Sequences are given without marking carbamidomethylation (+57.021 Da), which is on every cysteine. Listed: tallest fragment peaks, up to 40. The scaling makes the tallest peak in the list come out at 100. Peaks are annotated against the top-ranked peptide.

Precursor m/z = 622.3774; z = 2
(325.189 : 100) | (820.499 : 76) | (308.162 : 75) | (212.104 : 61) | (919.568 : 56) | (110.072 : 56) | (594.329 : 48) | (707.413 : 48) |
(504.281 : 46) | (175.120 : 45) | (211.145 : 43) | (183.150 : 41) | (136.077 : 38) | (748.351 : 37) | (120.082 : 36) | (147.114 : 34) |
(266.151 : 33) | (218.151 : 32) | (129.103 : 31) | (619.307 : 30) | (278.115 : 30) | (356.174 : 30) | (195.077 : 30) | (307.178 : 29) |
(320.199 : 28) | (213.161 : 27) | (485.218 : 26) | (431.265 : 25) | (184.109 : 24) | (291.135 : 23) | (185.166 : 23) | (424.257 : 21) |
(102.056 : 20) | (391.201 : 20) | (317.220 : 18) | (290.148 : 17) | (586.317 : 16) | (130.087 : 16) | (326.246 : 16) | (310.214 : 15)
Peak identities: 129.103 [y1-18] | 130.087 [y1-17] | 136.077 [immonium Y] | 147.114 [y1] | 183.150 [internal PL-28] | 184.109 [a2] | 185.166 [internal LV-28] | 195.077 [b2-17] | 211.145 [internal PL] | 212.104 [b2] | 213.161 [internal LV] | 218.151 [y2] | 278.115 [internal YN] | 307.178 [b3-18] | 308.162 [b3-17] | 310.214 [internal PLV] | 317.220 [y3] | 325.189 [b3] | 326.246 [internal LVL] | 391.201 [internal IYN] | 424.257 [b4] | 431.265 [y4] | 504.281 [internal LIYN] | 594.329 [y5] | 707.413 [y6] | 820.499 [y7] | 919.568 [y8]
Candidates, best first:
- NPLVLIYNVAK, probability 99%
Elemental formula: C59H98N14O15
Theoretical neutral mass: 1242.7336 Da
Share of listed intensity explained: 72%
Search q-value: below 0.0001
Protein match: Mitochondrial thiamine pyrophosphate carrier 1 (CTP1, A0A1D8PJV4)
Residues: 50-60
Neutral mass: 1242.740 Da
Residues whose order the peaks leave open: N1-P2

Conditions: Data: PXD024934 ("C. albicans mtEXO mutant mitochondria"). Biological source: Candida albicans. Sample details: material: isolated mitochondria; extract: FASP trypsin digest. The protein sample was treated with trypsin for digestion. Fragmentation: HCD; instrument: LTQ Orbitrap Elite.